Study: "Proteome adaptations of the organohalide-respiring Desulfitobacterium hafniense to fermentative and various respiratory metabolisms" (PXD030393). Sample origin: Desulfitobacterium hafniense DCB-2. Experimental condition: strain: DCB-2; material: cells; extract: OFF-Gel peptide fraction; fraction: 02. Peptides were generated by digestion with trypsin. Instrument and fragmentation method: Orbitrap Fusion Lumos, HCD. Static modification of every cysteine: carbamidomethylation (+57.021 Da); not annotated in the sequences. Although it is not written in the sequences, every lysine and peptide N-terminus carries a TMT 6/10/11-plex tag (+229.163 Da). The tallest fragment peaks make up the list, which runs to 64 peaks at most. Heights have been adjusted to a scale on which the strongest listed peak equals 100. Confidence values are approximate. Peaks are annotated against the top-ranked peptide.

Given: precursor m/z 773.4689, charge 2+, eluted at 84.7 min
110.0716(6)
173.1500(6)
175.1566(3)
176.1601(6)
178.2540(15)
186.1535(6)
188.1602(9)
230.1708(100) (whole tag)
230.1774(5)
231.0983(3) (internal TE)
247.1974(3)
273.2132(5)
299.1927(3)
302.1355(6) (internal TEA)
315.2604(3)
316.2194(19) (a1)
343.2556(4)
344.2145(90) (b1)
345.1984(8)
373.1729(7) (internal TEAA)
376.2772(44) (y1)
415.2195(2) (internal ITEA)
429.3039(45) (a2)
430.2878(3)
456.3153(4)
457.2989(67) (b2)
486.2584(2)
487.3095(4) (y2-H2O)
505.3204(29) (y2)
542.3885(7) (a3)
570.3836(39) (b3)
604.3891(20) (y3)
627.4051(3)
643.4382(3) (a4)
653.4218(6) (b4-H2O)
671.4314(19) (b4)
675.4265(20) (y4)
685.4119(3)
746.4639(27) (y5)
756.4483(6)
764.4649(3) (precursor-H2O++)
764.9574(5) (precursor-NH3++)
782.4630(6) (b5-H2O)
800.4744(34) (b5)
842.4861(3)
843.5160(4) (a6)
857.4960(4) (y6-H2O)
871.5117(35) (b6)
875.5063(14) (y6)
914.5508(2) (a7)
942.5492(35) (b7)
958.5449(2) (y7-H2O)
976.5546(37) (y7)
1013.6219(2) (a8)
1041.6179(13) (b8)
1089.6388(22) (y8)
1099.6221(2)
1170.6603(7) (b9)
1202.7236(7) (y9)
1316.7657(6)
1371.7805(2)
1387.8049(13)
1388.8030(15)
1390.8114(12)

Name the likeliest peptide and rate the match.
NIITEAAVEK
Chance of being right: 0.99

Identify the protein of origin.
Serine-type D-Ala-D-Ala carboxypeptidase (Dhaf_2745, B8FWF9), residues 363 to 372.

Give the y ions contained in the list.
y1, y2, y3, y4, y5, y6, y7, y8 and y9.

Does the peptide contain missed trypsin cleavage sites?
There are none.